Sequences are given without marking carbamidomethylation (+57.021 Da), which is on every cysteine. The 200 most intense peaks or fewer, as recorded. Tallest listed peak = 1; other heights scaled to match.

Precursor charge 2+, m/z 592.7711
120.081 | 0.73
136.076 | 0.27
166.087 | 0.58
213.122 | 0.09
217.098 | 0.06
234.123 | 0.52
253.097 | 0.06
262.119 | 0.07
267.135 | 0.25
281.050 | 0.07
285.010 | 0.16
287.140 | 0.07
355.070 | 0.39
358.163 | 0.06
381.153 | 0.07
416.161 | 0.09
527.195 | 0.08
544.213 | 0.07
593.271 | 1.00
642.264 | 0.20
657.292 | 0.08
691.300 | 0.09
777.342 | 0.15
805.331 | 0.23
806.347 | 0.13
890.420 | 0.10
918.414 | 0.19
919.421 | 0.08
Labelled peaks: imm F (120.08) | imm Y (136.08) | y1 (166.09) | a2 (234.12) | b2 (262.12) | y2 (267.14) | int QDH (381.15) | int DHY (416.16) | int QDHY (544.21) | b5 (642.26) | b6 (805.33) | a7 (890.42) | b7 (918.41) | b7 isotope (919.42)
Proposed peptide: NFQDHYLTF 99%
Mods: none
Theoretical neutral mass: 1183.5298 Da
Mass error: -1.8 ppm
Intensity explained: 58%
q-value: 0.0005
Protein: DNA, SC001 (AO090001000447, Q2UNA0)
Protein's organism: Aspergillus oryzae
Residues whose order the peaks leave open: N1-F2, Q3-H5

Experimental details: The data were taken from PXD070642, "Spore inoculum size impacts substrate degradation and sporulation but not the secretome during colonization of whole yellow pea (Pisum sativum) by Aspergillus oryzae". The study covers Lathyrus oleraceus and Aspergillus oryzae RIB40. Experimental condition: material: aqueous extract of colonized pea; time: 7 days; medium: whole yellow pea (solid-state fermentation). Protease: trypsin. These spectra were measured on Orbitrap Exploris 480.